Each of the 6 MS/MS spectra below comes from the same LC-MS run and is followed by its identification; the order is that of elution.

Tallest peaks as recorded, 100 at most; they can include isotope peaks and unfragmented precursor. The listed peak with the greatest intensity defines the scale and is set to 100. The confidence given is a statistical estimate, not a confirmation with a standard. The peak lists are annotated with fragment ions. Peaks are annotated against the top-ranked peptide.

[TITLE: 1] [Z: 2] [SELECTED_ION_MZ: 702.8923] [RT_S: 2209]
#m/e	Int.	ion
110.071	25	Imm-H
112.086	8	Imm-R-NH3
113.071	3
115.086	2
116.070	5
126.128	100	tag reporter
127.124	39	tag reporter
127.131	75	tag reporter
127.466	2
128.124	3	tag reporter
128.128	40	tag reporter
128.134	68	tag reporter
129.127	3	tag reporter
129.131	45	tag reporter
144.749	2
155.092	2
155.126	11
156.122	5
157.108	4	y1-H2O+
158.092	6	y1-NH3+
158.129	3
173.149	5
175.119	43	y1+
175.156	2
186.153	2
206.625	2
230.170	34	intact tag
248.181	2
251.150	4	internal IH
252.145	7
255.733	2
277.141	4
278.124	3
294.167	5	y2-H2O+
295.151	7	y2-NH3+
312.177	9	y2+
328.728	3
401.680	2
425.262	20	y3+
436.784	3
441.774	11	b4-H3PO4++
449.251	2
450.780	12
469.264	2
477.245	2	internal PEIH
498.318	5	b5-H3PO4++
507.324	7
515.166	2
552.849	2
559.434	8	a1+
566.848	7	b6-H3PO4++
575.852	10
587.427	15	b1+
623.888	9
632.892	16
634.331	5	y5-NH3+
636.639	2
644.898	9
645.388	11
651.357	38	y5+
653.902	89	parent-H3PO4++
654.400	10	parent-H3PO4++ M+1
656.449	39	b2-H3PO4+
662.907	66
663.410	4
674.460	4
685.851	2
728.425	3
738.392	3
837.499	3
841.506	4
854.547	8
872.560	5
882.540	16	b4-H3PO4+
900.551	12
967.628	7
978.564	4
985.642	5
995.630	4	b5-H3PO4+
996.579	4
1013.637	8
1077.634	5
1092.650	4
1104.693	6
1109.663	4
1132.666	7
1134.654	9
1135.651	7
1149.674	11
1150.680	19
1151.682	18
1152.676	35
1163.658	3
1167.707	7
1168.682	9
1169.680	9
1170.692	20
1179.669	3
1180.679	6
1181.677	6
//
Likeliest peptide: (tmt)-K(tmt)S(ph)PEIHR
Match probability: 99%
Formula: C53[13C]8H104N15[15N]2O18P
Calculated mass: 1403.7692 Da

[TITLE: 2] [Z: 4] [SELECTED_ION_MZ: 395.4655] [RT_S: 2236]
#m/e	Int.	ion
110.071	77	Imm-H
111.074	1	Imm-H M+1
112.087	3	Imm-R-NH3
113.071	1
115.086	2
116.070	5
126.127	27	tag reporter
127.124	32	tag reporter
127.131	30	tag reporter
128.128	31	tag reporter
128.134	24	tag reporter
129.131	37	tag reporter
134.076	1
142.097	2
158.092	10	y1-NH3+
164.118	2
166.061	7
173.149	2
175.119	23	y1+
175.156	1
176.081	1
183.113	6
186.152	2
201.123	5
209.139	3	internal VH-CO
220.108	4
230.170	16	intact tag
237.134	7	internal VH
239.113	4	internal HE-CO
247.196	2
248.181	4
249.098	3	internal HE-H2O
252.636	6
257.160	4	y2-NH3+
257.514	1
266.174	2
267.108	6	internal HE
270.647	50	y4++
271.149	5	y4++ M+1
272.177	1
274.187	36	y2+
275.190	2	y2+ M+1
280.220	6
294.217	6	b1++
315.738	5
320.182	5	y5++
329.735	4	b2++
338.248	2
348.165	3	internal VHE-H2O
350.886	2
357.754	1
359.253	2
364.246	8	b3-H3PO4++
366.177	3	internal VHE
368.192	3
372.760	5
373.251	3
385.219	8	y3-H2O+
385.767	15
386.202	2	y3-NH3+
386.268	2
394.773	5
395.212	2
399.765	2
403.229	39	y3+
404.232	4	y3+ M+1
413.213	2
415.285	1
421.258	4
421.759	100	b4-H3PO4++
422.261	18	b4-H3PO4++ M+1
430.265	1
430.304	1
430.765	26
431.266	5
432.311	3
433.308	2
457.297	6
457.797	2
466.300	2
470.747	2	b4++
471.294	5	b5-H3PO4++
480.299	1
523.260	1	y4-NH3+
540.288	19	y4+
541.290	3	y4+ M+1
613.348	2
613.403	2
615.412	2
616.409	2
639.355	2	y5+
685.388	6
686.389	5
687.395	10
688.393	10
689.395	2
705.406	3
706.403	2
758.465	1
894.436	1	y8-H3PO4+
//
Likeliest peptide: (tmt)-K(tmt)AS(ph)DVHEVR
Match probability: 99%
Formula: C59[13C]8H114N17[15N]2O22P
Calculated mass: 1577.8333 Da

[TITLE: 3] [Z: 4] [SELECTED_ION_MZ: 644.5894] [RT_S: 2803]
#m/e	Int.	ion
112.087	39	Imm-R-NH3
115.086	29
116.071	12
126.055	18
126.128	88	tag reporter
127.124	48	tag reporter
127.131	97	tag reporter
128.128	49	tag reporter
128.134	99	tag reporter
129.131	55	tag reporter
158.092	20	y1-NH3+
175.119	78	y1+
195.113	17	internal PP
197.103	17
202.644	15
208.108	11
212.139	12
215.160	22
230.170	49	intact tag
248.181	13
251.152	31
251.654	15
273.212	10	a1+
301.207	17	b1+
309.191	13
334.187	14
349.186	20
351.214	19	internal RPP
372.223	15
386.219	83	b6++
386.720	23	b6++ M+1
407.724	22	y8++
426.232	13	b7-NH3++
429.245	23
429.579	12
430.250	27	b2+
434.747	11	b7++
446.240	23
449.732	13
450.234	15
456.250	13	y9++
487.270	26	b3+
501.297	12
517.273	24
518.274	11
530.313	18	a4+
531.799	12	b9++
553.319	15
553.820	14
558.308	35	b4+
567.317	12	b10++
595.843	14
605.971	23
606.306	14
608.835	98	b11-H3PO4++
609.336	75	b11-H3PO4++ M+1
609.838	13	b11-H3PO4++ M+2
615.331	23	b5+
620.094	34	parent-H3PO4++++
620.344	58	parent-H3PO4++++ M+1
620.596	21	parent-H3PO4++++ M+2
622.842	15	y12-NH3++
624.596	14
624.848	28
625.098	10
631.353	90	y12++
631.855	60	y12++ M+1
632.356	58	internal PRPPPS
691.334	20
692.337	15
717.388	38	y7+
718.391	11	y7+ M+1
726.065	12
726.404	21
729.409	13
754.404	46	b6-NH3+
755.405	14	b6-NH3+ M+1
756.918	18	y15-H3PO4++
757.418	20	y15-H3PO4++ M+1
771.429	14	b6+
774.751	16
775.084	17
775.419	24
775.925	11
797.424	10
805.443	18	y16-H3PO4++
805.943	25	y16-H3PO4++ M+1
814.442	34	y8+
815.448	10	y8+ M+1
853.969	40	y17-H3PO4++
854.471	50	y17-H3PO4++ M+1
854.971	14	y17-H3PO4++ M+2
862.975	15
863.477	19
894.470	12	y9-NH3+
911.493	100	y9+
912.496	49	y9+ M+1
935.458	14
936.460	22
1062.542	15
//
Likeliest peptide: (tmt)-AEGAGRPPPAT(ph)PPRPPPSTSAVR
Match probability: 99%
Formula: C106[13C]4H181N33[15N]O35P
Calculated mass: 2574.3271 Da

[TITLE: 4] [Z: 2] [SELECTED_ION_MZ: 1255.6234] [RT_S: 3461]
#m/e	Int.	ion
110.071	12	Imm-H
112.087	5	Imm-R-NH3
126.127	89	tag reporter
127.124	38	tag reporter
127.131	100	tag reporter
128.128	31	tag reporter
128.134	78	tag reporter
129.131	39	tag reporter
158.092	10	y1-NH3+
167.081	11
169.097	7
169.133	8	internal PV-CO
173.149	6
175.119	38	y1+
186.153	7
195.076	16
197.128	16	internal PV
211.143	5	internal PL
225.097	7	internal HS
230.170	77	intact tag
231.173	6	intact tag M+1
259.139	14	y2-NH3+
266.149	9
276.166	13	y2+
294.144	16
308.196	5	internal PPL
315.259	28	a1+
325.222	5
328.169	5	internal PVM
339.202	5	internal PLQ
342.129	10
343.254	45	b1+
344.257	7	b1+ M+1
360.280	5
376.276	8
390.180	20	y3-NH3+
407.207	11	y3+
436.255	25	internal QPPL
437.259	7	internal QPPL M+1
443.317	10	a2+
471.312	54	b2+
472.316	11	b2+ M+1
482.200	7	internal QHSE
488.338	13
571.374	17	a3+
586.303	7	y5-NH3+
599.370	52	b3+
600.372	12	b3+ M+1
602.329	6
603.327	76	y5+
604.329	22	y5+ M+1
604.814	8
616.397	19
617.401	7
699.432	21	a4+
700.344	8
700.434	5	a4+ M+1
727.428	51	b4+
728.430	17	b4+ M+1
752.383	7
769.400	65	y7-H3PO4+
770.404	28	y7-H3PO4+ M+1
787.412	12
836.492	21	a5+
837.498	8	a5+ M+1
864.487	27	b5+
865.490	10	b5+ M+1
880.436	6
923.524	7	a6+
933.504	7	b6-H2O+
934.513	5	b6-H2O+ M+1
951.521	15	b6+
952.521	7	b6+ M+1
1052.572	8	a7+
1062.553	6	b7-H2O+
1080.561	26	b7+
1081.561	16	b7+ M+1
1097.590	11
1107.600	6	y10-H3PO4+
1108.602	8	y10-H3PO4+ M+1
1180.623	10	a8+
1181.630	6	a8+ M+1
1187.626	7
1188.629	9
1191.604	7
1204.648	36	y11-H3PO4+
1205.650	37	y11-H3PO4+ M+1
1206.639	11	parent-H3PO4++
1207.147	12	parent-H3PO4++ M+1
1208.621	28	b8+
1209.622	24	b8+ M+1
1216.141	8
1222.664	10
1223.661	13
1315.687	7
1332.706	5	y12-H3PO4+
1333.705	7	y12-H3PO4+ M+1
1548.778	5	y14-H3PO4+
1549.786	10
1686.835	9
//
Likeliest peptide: (tmt)-LQQQHSEQPPLQPS(ph)PVMTR
Match probability: 99%
Formula: C102[13C]4H174N30[15N]O35PS
Calculated mass: 2509.2351 Da

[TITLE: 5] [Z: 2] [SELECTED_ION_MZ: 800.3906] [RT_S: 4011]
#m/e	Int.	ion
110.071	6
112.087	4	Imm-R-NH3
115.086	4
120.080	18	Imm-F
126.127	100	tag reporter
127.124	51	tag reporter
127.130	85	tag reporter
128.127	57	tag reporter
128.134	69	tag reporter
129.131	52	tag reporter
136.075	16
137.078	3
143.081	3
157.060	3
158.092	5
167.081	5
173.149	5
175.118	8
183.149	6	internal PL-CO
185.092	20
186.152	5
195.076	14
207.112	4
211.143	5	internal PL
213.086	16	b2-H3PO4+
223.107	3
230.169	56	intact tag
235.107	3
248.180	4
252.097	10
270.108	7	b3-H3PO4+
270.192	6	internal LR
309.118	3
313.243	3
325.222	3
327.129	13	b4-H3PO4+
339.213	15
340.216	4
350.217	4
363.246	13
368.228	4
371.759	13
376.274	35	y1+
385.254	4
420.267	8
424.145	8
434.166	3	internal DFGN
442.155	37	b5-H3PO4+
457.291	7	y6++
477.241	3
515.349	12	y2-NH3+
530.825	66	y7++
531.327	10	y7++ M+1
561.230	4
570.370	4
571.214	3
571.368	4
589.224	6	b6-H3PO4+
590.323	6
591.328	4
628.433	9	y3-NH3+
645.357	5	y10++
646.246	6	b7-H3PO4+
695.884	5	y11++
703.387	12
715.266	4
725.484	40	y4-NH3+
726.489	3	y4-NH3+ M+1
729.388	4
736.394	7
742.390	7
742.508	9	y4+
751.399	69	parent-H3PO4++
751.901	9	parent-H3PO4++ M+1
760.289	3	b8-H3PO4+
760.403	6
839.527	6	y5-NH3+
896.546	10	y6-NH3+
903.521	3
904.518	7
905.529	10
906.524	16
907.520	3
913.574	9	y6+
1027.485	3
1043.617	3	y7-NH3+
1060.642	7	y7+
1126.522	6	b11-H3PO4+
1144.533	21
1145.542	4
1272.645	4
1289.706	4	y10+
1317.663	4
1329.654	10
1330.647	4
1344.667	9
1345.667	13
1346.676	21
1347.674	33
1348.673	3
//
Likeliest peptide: (ac)-S(ph)TGGDFGNPLRK(tmt)
Match probability: 95%
Formula: C63[13C]4H108N18[15N]O24P
Calculated mass: 1598.7657 Da

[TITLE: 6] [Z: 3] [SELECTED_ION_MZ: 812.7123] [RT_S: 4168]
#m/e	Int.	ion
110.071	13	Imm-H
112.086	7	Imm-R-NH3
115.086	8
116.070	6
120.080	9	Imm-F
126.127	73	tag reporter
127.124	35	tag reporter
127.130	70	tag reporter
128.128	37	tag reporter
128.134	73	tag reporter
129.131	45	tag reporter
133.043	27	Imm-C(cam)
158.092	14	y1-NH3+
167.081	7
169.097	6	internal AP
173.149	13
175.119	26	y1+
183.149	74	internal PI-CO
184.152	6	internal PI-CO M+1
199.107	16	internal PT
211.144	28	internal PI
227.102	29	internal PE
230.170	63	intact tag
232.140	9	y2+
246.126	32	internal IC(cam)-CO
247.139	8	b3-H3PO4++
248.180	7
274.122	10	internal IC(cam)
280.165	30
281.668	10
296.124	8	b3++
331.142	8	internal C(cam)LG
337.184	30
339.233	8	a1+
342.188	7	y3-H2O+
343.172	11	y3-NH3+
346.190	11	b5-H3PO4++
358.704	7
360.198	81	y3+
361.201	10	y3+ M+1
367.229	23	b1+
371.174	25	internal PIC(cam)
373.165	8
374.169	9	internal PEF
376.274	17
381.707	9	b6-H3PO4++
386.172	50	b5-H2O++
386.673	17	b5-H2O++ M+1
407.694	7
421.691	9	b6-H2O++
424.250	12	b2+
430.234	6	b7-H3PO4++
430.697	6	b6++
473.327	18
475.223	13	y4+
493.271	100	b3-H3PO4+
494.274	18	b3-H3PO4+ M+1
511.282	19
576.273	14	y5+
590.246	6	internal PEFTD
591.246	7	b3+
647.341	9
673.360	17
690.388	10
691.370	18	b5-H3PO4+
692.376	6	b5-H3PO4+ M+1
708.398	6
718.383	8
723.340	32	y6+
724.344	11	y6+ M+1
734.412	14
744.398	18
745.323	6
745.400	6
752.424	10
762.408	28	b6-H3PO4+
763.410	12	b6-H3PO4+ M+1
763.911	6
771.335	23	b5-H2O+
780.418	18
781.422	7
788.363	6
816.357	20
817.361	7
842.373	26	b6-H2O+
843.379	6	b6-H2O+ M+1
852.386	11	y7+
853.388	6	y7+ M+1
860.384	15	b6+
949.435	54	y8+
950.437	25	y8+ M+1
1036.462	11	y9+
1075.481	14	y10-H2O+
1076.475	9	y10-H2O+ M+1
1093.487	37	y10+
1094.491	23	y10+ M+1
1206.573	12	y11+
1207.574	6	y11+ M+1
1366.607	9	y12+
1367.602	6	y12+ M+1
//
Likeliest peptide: (tmt)-HGS(ph)PTAPIC(cam)LGSPEFTDQGR
Match probability: 98%
Formula: C98[13C]4H160N28[15N]O36PS
Calculated mass: 2435.1144 Da

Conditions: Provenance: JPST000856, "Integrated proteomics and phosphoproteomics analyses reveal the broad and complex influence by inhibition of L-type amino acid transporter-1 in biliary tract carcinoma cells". Derived from Homo sapiens. Four biliary tract cancer cell lines were treated with the LAT1-specific inhibitor JPH203 to examine changes in protein expression and phosphorylation signalling. Treated and control samples of each cell line were labelled with tandem mass tags and analysed as whole proteome and as IMAC-enriched phosphoproteome, each labelled set split into several fractions. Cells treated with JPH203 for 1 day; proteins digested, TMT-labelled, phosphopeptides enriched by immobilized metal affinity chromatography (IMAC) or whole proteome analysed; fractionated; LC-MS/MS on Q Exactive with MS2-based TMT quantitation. Recorded for this sample: strain: HuCCT1; material: biliary tract cancer cells; extract: IMAC phosphopeptide enrichment. Protein cleavage by trypsin. The peptides were measured on Q Exactive.